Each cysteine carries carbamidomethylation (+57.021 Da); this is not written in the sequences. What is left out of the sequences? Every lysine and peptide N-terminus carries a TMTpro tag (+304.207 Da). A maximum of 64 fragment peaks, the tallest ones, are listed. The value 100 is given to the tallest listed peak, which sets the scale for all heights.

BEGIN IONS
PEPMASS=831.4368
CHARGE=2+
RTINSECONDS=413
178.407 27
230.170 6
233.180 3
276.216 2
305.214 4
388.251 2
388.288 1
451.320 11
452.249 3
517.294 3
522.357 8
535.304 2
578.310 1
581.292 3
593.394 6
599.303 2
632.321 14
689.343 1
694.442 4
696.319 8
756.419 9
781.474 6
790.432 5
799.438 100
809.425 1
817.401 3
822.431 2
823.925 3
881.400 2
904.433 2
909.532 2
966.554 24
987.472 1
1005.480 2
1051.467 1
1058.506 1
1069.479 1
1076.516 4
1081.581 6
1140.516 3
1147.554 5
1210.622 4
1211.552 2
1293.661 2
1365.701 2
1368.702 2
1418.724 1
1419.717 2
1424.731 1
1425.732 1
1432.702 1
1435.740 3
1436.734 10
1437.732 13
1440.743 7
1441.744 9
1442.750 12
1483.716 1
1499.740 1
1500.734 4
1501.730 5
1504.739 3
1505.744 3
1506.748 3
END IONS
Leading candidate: M(+15.99)EN(+0.98)GQSTAAK
Match probability: 0.99
Molecular formula: C56[13C]14H118N14[15N]4O25S
Calculated monoisotopic mass: 1660.8587 Da
Precursor mass error: +0.2 ppm
Backbone bonds with an ion: 9 of 9
Protein's organism: Homo sapiens
Order taken from the database: none
Fragment matches: 305.21 is whole tag; 451.32 is y1; 452.25 is b1; 517.29 is b2-CH4SO; 522.36 is y2; 581.29 is b2; 593.39 is y3; 632.32 is b3-CH4SO; 689.34 is b4-CH4SO; 694.44 is y4; 696.32 is b3; 781.47 is y5; 799.44 is prec-CH4SO(2+); 817.40 is b5-CH4SO; 822.43 is prec-H2O(2+); 881.40 is b5; 904.43 is b6-CH4SO; 909.53 is y6; 966.55 is y7; 1005.48 is b7-CH4SO; 1051.47 is b7-H2O; 1069.48 is b7; 1076.52 is b8-CH4SO; 1081.58 is y8; 1140.52 is b8; 1147.55 is b9-CH4SO; 1210.62 is y9; 1211.55 is b9

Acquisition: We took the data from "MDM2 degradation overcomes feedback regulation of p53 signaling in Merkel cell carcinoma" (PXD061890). Taxonomy: Homo sapiens. Enzyme used for proteolysis: trypsin. MS2 spectra: HCD, acquired on Orbitrap Fusion Lumos.